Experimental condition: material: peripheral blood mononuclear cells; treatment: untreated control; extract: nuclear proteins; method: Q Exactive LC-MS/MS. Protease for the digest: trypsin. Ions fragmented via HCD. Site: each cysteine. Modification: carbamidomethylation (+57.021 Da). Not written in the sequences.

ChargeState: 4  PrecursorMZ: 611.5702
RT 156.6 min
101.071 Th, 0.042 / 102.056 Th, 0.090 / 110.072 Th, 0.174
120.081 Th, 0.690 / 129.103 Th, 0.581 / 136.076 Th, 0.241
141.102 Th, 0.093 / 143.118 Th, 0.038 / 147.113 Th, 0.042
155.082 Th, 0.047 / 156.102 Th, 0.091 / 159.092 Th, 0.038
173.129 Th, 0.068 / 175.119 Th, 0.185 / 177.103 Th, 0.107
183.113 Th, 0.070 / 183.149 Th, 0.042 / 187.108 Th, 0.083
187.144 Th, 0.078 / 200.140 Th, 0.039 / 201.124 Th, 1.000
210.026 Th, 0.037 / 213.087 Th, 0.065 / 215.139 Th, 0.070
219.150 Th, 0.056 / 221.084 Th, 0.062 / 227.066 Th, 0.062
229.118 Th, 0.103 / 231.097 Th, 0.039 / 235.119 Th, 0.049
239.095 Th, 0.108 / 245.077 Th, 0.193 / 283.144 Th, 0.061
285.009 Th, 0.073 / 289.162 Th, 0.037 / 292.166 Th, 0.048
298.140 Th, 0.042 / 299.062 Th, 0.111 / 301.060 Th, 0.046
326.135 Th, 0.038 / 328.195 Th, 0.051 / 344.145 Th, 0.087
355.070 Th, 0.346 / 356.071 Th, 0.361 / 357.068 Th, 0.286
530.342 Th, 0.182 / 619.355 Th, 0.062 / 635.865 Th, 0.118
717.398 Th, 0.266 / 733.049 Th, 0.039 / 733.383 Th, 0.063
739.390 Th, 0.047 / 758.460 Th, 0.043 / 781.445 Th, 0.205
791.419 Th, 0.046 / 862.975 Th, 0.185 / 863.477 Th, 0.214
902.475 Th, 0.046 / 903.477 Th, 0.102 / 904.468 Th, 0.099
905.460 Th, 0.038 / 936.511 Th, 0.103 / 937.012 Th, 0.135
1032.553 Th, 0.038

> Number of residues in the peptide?
The peptide is 20 residues long.

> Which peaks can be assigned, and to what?
y1	175.119
y2	289.162
y4	530.342
y6	758.460
y11^2	635.865
y12^2	717.398
y13^2	781.445
y14^2	862.975
y15^2	936.511
b2	229.118
a2	201.124
internal-ED-H2O	227.066
internal-ED	245.077
internal-YK	292.166
internal-EDV-H2O	326.135
internal-EDV	344.145
imm(E)	102.056
imm(F)	120.081
imm(Y)	136.076
y14^2+i	863.477
y15^2+i	937.012

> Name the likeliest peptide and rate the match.
DIEDVFYKYGAIRDIDLKNR
Probability: 0.98